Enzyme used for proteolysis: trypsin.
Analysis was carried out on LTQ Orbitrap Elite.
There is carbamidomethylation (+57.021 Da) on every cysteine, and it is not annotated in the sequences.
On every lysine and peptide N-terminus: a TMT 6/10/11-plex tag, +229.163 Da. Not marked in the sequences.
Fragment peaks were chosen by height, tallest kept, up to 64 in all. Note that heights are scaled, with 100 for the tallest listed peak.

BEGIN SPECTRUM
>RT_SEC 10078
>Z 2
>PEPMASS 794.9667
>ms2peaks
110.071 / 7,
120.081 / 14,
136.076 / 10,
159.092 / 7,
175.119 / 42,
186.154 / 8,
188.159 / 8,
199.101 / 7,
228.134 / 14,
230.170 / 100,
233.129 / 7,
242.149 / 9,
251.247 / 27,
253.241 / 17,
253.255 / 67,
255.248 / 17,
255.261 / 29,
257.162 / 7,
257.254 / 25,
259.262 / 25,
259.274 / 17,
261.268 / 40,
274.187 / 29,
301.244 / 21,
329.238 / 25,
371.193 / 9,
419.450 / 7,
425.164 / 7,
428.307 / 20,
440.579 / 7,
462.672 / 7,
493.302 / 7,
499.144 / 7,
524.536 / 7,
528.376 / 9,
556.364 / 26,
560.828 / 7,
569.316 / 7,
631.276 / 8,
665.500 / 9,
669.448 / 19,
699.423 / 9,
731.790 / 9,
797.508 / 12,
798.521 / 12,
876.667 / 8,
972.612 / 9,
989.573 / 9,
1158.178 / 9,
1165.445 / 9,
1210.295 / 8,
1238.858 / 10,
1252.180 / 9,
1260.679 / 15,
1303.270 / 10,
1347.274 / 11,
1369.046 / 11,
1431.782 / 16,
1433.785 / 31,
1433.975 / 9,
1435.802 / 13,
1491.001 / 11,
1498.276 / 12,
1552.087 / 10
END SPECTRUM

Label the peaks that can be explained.
230.170 intact tag
175.119 y1
274.187 y2
556.364 b3
329.238 b1
301.244 a1
428.307 b2
669.448 b4
120.081 imm F
797.508 b5
371.193 LQE internal
257.162 y2-NH3

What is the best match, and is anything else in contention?
VVQLQELFEVR
Reliability: 99%